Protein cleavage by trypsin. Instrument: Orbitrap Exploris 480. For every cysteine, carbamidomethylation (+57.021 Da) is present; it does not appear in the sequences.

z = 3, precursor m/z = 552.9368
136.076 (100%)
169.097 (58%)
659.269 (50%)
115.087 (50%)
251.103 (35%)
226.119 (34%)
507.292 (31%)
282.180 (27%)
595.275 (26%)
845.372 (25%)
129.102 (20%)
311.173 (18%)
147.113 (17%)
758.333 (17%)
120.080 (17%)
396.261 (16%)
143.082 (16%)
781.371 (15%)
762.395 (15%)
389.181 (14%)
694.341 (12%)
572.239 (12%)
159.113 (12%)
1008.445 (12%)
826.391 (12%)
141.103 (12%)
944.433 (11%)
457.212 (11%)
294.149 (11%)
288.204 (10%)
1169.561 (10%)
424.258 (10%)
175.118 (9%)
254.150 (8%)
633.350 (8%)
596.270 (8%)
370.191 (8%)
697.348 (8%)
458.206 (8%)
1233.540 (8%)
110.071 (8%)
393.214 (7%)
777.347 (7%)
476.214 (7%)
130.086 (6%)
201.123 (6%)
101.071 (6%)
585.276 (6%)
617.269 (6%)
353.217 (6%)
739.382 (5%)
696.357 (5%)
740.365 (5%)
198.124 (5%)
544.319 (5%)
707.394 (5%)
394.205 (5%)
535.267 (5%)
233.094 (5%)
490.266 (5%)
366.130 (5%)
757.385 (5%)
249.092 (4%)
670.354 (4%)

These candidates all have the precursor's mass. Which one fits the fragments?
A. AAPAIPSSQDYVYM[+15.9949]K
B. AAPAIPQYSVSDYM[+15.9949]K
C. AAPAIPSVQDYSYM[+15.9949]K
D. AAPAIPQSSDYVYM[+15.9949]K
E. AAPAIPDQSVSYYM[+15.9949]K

It's B: AAPAIPQYSVSDYM[+15.9949]K.

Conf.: 0.99
Fragment annotation: imm(Q) 101.071 | a2 115.087 | y1-H2O 129.102 | y1-NH3 130.086 | imm(Y) 136.076 | b2 143.082 | y1 147.113 | internal PAI 282.180 | y2 294.149 | b4 311.173 | internal APAI 353.217 | internal SDY 366.130 | internal PQY 389.181 | y3-CH4SO 393.214 | a5 396.261 | b5 424.258 | y3 457.212 | internal PQYS 476.214 | internal PAIPQ 507.292 | y4 572.239 | y10-CH4SO^2 585.276 | y5-CH4SO 595.275 | y10^2 617.269 | y5 659.269 | internal PAIPQY 670.354 | y6-CH4SO 694.341 | y6 758.333 | y7-CH4SO 781.371 | y7 845.372 | y8-CH4SO 944.433 | y8 1008.445 | y10 1233.540